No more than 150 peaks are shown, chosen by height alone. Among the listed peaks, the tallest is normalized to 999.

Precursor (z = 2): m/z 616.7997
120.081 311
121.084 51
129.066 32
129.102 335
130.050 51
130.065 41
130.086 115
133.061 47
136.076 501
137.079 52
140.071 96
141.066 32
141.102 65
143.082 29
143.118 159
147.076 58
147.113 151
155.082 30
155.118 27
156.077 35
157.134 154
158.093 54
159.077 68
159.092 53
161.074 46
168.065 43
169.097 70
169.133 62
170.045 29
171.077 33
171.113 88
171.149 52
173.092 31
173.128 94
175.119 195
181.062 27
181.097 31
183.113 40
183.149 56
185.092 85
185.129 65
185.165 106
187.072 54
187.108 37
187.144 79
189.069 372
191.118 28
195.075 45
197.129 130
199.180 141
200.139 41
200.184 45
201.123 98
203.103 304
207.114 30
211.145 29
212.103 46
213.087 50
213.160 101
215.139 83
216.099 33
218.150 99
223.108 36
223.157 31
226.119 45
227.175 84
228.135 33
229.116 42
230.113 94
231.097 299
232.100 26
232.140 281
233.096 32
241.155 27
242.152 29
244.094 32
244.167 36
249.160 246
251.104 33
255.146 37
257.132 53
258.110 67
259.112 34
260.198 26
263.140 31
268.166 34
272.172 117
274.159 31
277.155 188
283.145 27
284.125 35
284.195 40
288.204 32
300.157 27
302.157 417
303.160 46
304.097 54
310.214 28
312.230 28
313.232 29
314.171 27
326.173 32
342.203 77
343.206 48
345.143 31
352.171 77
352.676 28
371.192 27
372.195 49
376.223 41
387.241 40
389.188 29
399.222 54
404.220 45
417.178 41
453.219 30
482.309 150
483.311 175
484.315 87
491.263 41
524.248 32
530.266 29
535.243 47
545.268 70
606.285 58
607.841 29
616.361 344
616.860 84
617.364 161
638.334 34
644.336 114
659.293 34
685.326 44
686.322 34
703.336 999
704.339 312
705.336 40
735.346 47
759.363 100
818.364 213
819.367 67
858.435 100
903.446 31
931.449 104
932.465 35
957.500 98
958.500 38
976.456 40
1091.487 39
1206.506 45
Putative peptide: MGLLDPATSDGR
Match confidence: confident, 99%
Modified residues: none; Theoretical neutral mass: 1231.5867 Da; Share of listed intensity explained: 29%; Bonds covered: 8 of 11; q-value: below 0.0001; Stretches of unproven order: M1-G2, T8-D10
Labelled peaks:
y1-NH3 158.093
a2 161.074
y1 175.119
b2 189.069
y2 232.140
a3 274.159
internal-DPA 284.125
internal-GLL 284.195
b3 302.157
b3 isotope 303.160
internal-LDP 326.173
internal-LLD 342.203
y7 2+ 352.171
y7 2+ isotope 352.676
internal-GLLD 399.222
b5 530.266
y5 535.243
y6 606.285
y7-H2O 685.326
y7 703.336
y7 isotope 704.339
y7 2nd isotope 705.336
y8 818.364
y8 isotope 819.367
y9 931.449

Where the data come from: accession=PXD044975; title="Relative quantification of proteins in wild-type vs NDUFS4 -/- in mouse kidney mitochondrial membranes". The biological source of the sample is Mus musculus. Recorded for this sample: material: kidney mitochondrial membranes; genotype: wild type; health: healthy; time: age 4-5 weeks. The peptides come from proteins digested with trypsin. Instrument and fragmentation method: Q Exactive HF, HCD.